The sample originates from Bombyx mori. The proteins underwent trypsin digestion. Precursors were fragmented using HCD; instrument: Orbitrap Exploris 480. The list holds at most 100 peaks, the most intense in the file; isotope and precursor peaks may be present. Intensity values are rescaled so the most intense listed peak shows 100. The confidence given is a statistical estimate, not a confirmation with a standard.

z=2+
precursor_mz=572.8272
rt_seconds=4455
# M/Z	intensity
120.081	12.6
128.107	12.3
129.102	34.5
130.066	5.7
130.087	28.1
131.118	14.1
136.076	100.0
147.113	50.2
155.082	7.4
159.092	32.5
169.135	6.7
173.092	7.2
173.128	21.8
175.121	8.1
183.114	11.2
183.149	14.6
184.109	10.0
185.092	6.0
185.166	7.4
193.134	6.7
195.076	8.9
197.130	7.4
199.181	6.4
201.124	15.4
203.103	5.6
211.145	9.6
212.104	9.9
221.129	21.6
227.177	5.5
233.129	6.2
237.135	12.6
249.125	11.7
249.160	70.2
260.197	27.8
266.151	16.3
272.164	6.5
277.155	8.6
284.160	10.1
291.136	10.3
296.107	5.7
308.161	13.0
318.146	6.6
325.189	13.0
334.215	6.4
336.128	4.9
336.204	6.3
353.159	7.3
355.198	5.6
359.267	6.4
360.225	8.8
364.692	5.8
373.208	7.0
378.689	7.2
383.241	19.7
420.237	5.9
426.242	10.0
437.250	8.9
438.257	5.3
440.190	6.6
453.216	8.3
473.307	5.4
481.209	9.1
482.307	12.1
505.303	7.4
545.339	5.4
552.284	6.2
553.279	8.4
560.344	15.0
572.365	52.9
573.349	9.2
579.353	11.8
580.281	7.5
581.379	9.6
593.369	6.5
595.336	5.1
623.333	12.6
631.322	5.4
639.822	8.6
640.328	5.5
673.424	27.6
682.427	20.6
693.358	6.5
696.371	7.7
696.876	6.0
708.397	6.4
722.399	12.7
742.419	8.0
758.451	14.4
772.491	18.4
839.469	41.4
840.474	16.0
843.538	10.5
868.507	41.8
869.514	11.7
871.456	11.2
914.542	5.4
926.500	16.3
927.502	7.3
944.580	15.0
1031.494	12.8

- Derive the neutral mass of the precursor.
  It is 1143.640 Da, since (m/z − 1.00728) × 2 gives that value.

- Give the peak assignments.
  147.113 is y1 | 383.241 is y3 | 482.307 is y4 | 581.379 is y5 | 682.427 is y6 | 868.507 is y7 | 277.155 is b2 | 129.102 is y1-H2O | 130.087 is y1-NH3 | 426.242 is y7-NH3 2+ | 249.160 is a2 | 336.204 is internal VVH | 437.250 is internal TVVH | 136.076 is Y immonium | 159.092 is W immonium | 438.257 is internal TVVH iso1 | 869.514 is y7 iso1

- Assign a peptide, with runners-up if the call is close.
  YIWTVVHVK - 90%
Looks chimeric with: VTTAVLSIAAAK (2+, m/z 572.85): 201.124 is b2 | 360.225 is y4 | 373.208 is b4 | 473.307 is y5 | 560.344 is y6 | 673.424 is y7 | 772.491 is y8 | 843.538 is y9 | 944.580 is y10